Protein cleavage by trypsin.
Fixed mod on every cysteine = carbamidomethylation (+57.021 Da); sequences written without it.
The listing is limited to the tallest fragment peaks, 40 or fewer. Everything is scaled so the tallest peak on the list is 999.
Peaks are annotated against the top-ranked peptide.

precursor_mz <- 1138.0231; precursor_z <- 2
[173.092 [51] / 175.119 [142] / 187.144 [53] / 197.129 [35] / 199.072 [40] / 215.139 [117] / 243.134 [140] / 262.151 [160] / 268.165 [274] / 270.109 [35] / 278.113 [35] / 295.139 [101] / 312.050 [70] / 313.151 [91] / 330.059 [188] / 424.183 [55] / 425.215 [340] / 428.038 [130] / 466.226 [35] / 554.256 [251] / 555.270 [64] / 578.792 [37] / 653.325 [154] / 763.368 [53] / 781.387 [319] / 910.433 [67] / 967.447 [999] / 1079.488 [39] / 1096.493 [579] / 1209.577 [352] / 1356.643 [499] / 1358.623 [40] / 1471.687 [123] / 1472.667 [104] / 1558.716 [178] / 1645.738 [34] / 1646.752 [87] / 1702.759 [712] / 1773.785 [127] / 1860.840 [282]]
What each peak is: {"y1+ +R": 175.119, "y2+ +S": 262.151, "y3+ +Y": 425.215, "y4+ +E": 554.256, "y5+ +V": 653.325, "y6+ +Q": 781.387, "y7+ +E": 910.433, "y8+ +G": 967.447, "y9+ +E": 1096.493, "y10+ +L": 1209.577, "y11+ +F": 1356.643, "y12+ +D": 1471.687, "y13+ +S": 1558.716, "y14+ +S": 1645.738, "y15+ +G": 1702.759, "y16+ +A": 1773.785, "y17+ +S": 1860.840, "b2+ +AT": 173.092, "y6-H2O+": 763.368, "b3-H2O+": 268.165, "b6-H2O+": 555.270, "int(TI-CO)": 187.144, "int(TI-H2O)": 197.129, "int(TI)": 215.139, "int(IE)": 243.134}
Hits:
* ATIESAGSSDFLEGEQVEYSR (0.99)
Modifications: none; Mass error: +1.3 ppm; Cleavages seen: 18 of 20; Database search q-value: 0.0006; Residues whose order the peaks leave open: A1-T2, I3-E4